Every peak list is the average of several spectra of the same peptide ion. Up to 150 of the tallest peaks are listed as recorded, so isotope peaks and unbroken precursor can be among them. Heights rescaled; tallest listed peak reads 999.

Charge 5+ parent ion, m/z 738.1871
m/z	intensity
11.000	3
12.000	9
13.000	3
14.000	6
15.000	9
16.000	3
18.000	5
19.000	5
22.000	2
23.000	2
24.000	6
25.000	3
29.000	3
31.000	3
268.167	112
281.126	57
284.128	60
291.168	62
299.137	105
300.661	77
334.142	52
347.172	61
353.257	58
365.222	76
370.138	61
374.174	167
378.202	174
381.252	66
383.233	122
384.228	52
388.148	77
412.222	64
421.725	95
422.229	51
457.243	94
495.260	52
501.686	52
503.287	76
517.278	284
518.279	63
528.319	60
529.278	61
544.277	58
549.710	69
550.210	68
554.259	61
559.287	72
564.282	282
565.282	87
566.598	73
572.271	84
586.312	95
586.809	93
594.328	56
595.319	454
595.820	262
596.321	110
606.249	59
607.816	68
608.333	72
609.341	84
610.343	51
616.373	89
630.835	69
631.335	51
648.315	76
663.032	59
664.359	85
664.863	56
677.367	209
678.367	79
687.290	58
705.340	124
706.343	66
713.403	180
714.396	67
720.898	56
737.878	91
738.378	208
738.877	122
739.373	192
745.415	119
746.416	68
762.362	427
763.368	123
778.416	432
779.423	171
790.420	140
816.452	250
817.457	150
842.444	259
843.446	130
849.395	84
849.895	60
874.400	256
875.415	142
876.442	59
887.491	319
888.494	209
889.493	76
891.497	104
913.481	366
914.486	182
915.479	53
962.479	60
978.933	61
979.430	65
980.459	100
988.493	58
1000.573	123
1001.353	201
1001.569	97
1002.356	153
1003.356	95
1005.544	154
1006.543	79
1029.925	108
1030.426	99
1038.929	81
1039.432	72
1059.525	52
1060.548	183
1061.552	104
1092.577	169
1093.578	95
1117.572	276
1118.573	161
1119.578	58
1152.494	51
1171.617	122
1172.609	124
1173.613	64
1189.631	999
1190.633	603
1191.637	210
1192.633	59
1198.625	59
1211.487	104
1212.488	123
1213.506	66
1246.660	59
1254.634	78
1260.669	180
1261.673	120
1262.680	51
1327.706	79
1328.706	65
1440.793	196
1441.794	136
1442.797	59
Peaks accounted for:
- y3, 291.168
- y4, 378.202
- y5, 564.282
- y6, 677.367
- y7, 778.416
- y8, 891.497
- y9, 1005.544
- y10, 1092.577
- y11, 1189.631
- y11²⁺, 595.319
- y12, 1260.669
- y12²⁺, 630.835
- b5, 529.278
- b6²⁺, 300.661
- b7, 713.403
- b8, 842.444
- b8²⁺, 421.725
- b9, 913.481
- b9²⁺, 457.243
- b10, 1060.548
- b11, 1117.572
- b11²⁺, 559.287
- b12²⁺, 607.816
- b13, 1327.706
- b13²⁺, 664.359
- b14, 1440.793
- b14²⁺, 720.898
- y11-H2O, 1171.617
- y11-NH3, 1172.609
- y11-H2O²⁺, 586.312
- int. GPL, 268.167
- int. PSN-H2O, 281.126
- int. PSN, 299.137
- int. PEF, 374.174
- int. GPLL, 381.252
- int. PSNL, 412.222
- int. PEFLG, 544.277
- b8²⁺ isotope, 422.229
- y5 isotope, 565.282
- y11-H2O²⁺ isotope, 586.809
- y11²⁺ isotope, 595.820
- y11²⁺ 2nd isotope, 596.321
- y12²⁺ isotope, 631.335
- b13²⁺ isotope, 664.863
- y6 isotope, 678.367
- b7 isotope, 714.396
- y7 isotope, 779.423
- b8 isotope, 843.446
- b9 isotope, 914.486
- b9 2nd isotope, 915.479
- y9 isotope, 1006.543
- b10 isotope, 1061.552
- y10 isotope, 1093.578
- b11 isotope, 1118.573
- b11 2nd isotope, 1119.578
- y11-NH3 isotope, 1173.613
- y11 isotope, 1190.633
- y11 2nd isotope, 1191.637
- y11 3rd isotope, 1192.633
- y12 isotope, 1261.673
- y12 2nd isotope, 1262.680
- b13 isotope, 1328.706
- b14 isotope, 1441.794
- b14 2nd isotope, 1442.797
Assignment: KASQNAIEAFGPLLPEFLGGSADLAPSNLTLWSGSK [confident]
Chemical formula: C167H260N42O52
Theoretical neutral mass: 3685.8992 Da
Matched intensity: 56%
Protein match: Transketolase 1 (tktA, P27302)
Position in protein: 359-394
Taxon: Escherichia coli
Residues whose order the peaks leave open: K1-N5, P15-L24, G34-K36

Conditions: Material from Escherichia coli was analysed. The peptide ions were fragmented by HCD.